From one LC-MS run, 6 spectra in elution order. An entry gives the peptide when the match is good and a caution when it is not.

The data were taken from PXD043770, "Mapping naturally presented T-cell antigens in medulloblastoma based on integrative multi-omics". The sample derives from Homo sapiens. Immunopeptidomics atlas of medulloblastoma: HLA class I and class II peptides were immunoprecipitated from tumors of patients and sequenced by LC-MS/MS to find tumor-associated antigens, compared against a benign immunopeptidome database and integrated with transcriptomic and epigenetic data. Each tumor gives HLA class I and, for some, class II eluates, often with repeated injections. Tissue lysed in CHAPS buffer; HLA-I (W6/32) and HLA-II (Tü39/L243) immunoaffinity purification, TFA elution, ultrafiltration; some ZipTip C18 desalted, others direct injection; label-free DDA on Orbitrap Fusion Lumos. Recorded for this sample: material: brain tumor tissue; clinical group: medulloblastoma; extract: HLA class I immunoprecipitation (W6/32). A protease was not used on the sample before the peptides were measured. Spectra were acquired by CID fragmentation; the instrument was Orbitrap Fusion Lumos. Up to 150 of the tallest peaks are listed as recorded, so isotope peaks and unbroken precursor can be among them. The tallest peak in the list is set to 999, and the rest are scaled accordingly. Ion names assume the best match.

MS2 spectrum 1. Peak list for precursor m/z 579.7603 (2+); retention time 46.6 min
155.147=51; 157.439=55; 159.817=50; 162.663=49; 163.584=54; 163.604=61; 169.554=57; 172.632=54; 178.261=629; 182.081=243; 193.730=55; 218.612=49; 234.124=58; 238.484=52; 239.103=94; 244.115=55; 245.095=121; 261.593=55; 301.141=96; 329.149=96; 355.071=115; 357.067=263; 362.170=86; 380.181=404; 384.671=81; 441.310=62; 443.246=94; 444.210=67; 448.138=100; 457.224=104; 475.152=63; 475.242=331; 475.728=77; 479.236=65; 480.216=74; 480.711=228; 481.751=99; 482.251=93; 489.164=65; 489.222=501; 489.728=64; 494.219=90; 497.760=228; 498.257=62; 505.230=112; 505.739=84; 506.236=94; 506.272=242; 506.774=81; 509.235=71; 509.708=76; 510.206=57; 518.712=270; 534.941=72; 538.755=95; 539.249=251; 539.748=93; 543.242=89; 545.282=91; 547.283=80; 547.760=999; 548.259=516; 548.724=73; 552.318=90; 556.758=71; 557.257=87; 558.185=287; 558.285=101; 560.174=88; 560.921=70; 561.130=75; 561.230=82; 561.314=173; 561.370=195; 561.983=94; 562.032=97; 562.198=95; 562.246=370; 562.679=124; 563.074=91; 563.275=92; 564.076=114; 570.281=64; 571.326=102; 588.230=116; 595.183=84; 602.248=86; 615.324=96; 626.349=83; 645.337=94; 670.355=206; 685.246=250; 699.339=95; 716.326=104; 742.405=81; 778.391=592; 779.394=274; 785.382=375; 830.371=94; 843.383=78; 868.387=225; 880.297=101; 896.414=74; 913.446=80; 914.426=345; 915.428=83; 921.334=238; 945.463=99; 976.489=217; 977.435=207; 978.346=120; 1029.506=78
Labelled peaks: 182.08 = y1 | 245.10 = b2 | 329.15 = y2 | 480.22 = b8-H2O²⁺ | 480.71 = b8-NH3²⁺ | 489.16 = b4 | 489.22 = b8²⁺ | 489.73 = b8²⁺ M+1 | 547.76 = precursor-CH4SO²⁺ | 548.26 = precursor-CH4SO²⁺ M+1 | 588.23 = b5 | 670.36 = y5 | 716.33 = b6 | 785.38 = y6 | 830.37 = b7 | 896.41 = y7-H2O | 914.43 = y7 | 915.43 = y7 M+1 | 977.44 = b8
Likeliest peptide: M[Oxidation]PEDVKNFY
How sure: 0.99
Modifications: oxidation on M1 | Elemental formula: C52H75N11O17S | Error: -0.2 ppm | Order not fixed by the main ion series: M1-P2

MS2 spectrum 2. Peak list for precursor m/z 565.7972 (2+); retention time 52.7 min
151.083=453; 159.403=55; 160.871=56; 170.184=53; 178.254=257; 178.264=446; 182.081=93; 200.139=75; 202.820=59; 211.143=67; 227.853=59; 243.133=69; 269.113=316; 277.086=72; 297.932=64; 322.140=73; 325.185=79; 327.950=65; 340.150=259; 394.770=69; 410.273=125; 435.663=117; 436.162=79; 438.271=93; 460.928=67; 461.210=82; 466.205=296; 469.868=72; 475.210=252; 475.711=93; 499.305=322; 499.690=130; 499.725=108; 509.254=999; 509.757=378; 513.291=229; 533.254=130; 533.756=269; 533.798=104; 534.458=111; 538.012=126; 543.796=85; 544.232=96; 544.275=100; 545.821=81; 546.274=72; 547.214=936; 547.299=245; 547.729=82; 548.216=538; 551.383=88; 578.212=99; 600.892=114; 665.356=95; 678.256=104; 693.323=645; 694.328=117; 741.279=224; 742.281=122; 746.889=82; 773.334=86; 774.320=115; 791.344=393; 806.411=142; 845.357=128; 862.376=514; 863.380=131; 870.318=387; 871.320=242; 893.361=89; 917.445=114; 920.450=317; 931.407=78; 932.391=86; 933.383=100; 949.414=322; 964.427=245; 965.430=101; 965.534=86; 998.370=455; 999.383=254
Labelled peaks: 211.14 = b2 | 325.19 = b3 | 410.27 = a4 | 438.27 = b4 | 509.25 = y8²⁺ | 509.76 = y8²⁺ M+1 | 533.80 = precursor-CH4SO²⁺ | 546.27 = y4-H2O | 693.32 = y5 | 694.33 = y5 M+1 | 806.41 = y6 | 920.45 = y7 | 965.53 = b8
Likeliest peptide: LPNIEERIM[Oxidation]
How sure: 0.99
Modifications: oxidation on M9 | Elemental formula: C48H83N13O16S | Error: -0.3 ppm | Order not fixed by the main ion series: E5-I8
Another precursor seems to contribute: M[Oxidation]VSDEYEQL (2+), giving 578.21 = b5 | 741.28 = b6 | 870.32 = b7 | 998.37 = b8

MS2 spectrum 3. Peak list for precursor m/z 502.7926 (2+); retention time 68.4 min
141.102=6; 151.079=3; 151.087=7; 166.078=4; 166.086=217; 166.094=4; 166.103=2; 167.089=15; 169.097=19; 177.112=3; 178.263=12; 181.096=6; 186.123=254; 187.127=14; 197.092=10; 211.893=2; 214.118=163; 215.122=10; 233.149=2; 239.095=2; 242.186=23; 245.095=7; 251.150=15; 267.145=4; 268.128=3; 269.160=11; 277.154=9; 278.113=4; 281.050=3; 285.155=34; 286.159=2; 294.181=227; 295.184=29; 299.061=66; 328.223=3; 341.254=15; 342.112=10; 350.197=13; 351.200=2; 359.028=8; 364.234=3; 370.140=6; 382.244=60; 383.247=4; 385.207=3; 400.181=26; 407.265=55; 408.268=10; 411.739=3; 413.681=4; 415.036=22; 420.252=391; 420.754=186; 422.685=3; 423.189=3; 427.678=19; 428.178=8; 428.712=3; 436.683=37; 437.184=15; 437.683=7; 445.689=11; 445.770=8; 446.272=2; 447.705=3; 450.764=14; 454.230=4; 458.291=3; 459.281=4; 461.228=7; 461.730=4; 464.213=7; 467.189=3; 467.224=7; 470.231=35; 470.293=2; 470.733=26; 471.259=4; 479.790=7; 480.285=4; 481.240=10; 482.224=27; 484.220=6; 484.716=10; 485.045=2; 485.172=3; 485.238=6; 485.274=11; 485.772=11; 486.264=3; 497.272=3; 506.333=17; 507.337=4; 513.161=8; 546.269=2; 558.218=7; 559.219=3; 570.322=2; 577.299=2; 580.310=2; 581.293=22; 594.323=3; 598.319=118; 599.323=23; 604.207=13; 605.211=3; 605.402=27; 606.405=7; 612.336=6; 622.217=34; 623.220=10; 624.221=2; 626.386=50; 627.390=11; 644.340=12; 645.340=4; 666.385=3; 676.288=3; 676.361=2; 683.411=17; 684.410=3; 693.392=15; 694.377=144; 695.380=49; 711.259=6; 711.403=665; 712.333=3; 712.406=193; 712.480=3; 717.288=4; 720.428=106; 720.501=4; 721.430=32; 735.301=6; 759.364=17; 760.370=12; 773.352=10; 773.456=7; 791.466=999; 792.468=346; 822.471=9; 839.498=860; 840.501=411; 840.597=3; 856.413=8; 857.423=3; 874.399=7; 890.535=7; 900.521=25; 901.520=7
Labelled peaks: 166.09 = y1 | 167.09 = y1 M+1 | 186.12 = a2 | 187.13 = a2 M+1 | 197.09 = b2-NH3 | 214.12 = b2 | 215.12 = b2 M+1 | 242.19 = internal-IK | 267.15 = b3-H2O | 268.13 = b3-NH3 | 277.15 = y2-NH3 | 285.16 = b3 | 286.16 = b3 M+1 | 294.18 = y2 | 295.18 = y2 M+1 | 341.25 = internal-VIK | 385.21 = internal-VADV | 400.18 = b4 | 407.27 = y3 | 408.27 = y3 M+1 | 411.74 = b8-NH3²⁺ | 420.25 = b8²⁺ | 420.75 = b8²⁺ M+1 | 445.77 = y8²⁺ | 446.27 = y8²⁺ M+1 | 481.24 = b5-H2O | 482.22 = b5-NH3 | 506.33 = y4 | 507.34 = y4 M+1 | 570.32 = a6 | 580.31 = b6-H2O | 581.29 = b6-NH3 | 598.32 = b6 | 599.32 = b6 M+1 | 605.40 = y5 | 606.41 = y5 M+1 | 683.41 = a7 | 684.41 = a7 M+1 | 693.39 = b7-H2O | 694.38 = b7-NH3 | 695.38 = b7-NH3 M+1 | 711.40 = b7 | 712.41 = b7 M+1 | 720.43 = y6 | 721.43 = y6 M+1 | 773.46 = y7-H2O | 791.47 = y7 | 792.47 = y7 M+1 | 822.47 = b8-NH3 | 839.50 = b8 | 840.50 = b8 M+1 | 890.54 = y8
Likeliest peptide: NVADVVIKF
How sure: 0.99
Modifications: none | Elemental formula: C47H77N11O13 | Error: +0.4 ppm | Order not fixed by the main ion series: none
Another precursor seems to contribute: M[Oxidation]PDFDLHL (2+), giving 245.10 = b2 | 269.16 = y2 | 382.24 = y3 | 497.27 = y4 | 622.22 = b5 | 644.34 = y5 | 735.30 = b6 | 759.36 = y6

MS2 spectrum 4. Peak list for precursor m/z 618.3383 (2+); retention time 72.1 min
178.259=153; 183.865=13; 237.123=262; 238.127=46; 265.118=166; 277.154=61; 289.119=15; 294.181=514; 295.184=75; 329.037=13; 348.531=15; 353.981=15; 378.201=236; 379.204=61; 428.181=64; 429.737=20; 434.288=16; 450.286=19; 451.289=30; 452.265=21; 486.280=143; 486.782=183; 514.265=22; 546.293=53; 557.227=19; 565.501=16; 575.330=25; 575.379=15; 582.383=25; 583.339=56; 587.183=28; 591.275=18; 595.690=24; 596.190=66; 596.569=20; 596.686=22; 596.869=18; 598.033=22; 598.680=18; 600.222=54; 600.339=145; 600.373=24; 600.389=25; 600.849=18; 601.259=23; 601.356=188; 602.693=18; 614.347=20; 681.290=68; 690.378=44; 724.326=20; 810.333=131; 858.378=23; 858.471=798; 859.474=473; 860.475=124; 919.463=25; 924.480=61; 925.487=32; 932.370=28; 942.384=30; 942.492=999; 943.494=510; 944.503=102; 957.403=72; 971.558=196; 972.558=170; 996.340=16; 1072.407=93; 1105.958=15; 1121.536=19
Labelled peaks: 237.12 = a2 | 238.13 = a2 M+1 | 265.12 = b2 | 277.15 = y2-NH3 | 294.18 = y2 | 295.18 = y2 M+1 | 378.20 = b3 | 379.20 = b3 M+1 | 429.74 = y8²⁺ | 486.28 = y9²⁺ | 546.29 = b5 | 690.38 = y6 | 858.47 = y8 | 859.47 = y8 M+1 | 860.48 = y8 M+2 | 924.48 = b9-H2O | 925.49 = b9-H2O M+1 | 942.49 = b9 | 943.49 = b9 M+1 | 944.50 = b9 M+2 | 971.56 = y9 | 972.56 = y9 M+1
Likeliest peptide: TYLPAPEGLKF
How sure: 0.90
Modifications: none | Elemental formula: C60H90N12O16 | Error: +1.8 ppm | Order not fixed by the main ion series: T1-Y2, P4-A5, P6-L9, K10-F11

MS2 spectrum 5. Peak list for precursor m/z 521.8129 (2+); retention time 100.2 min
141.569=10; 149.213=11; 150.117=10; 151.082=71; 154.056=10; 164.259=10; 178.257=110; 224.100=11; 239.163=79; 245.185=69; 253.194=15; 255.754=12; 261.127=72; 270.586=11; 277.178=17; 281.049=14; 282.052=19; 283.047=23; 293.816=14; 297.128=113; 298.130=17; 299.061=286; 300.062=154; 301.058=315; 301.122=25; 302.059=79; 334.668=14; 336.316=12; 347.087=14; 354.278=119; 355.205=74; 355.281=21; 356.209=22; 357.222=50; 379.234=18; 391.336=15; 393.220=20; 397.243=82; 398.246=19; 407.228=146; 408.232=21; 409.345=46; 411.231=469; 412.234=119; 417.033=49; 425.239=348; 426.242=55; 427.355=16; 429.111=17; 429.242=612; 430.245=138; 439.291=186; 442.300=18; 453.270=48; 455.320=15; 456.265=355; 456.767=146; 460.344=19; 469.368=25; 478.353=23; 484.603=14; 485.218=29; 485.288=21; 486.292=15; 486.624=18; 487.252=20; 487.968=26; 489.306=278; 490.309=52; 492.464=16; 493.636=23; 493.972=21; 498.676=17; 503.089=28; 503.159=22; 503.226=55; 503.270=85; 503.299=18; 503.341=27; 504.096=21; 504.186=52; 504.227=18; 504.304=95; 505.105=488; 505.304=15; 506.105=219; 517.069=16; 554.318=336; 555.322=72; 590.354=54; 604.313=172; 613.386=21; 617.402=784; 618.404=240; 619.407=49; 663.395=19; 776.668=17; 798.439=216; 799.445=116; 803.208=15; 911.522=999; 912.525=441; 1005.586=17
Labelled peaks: 245.19 = y2 | 453.27 = b4 | 489.31 = y4 | 490.31 = y4 M+1 | 554.32 = b5 | 555.32 = b5 M+1 | 590.35 = y5 | 798.44 = b7 | 799.45 = b7 M+1 | 911.52 = b8 | 912.53 = b8 M+1
Likeliest peptide: IPEITPFLL
How sure: 0.75
Alternative assignments: IPEITPFLI (prob. 0.25)

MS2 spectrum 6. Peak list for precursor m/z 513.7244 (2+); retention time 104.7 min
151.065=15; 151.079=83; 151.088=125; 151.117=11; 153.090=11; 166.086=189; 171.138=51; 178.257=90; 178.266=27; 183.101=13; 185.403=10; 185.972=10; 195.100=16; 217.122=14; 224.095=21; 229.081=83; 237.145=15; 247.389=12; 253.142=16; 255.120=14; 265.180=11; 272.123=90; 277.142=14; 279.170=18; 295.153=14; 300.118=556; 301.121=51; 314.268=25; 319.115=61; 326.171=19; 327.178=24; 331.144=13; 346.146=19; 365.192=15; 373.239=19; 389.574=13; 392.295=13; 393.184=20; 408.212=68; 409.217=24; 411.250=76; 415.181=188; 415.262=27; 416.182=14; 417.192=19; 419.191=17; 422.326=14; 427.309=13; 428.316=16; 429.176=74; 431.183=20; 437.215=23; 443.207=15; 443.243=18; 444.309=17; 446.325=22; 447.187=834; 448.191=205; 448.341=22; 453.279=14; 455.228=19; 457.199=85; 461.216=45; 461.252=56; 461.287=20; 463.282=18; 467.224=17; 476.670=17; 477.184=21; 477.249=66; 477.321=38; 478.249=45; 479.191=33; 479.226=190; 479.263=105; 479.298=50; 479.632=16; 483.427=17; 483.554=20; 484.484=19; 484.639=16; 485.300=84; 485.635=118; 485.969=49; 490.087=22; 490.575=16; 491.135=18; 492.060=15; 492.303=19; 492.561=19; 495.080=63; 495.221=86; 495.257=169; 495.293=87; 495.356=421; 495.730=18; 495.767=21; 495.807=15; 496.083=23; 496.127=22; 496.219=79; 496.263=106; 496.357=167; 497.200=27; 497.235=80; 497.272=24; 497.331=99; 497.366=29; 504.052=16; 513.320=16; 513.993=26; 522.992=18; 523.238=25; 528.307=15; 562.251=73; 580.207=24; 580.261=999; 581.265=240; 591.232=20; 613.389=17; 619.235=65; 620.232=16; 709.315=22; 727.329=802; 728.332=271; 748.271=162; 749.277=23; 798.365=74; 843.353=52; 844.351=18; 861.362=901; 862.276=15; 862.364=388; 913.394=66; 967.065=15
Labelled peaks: 166.09 = y1 | 229.08 = b2 | 272.12 = a3 | 279.17 = y2 | 300.12 = b3 | 301.12 = b3 M+1 | 408.21 = y3 | 409.22 = y3 M+1 | 415.18 = internal-GDEL | 416.18 = internal-GDEL M+1 | 419.19 = a4 | 429.18 = b4-H2O | 447.19 = b4 | 448.19 = b4 M+1 | 523.24 = y4 | 562.25 = y5-H2O | 580.26 = y5 | 581.27 = y5 M+1 | 619.24 = b6 | 709.32 = y6-H2O | 727.33 = y6 | 728.33 = y6 M+1 | 748.27 = b7 | 749.28 = b7 M+1 | 798.37 = y7 | 843.35 = b8-H2O | 844.35 = b8-H2O M+1 | 861.36 = b8 | 862.36 = b8 M+1 | 913.39 = y8
Likeliest peptide: [Acetyl]-ADAFGDELF
How sure: 0.99
Modifications: acetylation on the N-terminus | Elemental formula: C47H63N9O17 | Error: +0.1 ppm | Order not fixed by the main ion series: none